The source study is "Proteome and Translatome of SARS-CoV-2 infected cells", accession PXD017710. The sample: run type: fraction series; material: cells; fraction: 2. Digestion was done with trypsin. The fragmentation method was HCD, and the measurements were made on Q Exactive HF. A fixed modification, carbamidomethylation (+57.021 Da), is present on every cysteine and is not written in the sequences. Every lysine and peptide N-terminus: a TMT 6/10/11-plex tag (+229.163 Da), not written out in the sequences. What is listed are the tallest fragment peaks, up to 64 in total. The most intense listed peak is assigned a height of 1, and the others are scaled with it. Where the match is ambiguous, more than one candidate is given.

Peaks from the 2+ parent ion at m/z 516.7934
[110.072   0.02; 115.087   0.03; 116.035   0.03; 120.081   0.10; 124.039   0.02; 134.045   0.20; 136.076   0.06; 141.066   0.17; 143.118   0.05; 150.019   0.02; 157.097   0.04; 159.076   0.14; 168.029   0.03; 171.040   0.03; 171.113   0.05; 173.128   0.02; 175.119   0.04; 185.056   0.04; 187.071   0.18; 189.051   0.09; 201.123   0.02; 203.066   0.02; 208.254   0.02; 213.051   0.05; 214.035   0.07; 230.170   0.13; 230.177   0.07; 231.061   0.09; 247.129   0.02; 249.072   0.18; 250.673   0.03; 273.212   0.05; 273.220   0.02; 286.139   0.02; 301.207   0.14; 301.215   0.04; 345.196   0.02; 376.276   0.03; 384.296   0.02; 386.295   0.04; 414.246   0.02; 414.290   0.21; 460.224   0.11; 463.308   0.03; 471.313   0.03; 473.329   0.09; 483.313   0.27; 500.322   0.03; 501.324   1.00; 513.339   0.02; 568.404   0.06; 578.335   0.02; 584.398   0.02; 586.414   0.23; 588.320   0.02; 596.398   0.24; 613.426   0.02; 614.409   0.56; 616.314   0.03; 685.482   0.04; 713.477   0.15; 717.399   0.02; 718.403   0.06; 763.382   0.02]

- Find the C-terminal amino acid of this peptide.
  Residue: aspartate (D).

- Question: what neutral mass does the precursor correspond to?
  Applying (m/z − 1.00728) × 2 yields 1031.572 Da.

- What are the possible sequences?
  ALSIVADD
Estimated confidence: confident, 99%

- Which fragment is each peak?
  y1-H2O+: 116.04
y1+: 134.05
int(VA-CO): 143.12
int(AD-CO): 159.08
int(VA): 171.11
int(LS-CO): 173.13
int(AD): 187.07
int(LS): 201.12
cleaved tag: 230.17
y2-H2O+: 231.06
y2+: 249.07
a1+: 273.21
int(VAD): 286.14
b1+: 301.21
a2+: 386.30
b2+: 414.29
a3+: 473.33
b3-H2O+: 483.31
b3+: 501.32
a4+: 586.41
b4-H2O+: 596.40
b4+: 614.41
a5+: 685.48
b5+: 713.48

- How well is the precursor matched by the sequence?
  Taking 516.7924 as the calculated m/z, the error equals +2.0 ppm.

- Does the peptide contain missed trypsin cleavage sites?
  Count: 0.

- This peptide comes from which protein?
  Bridging integrator 3 (BIN3, Q9NQY0), residues 246 to 253.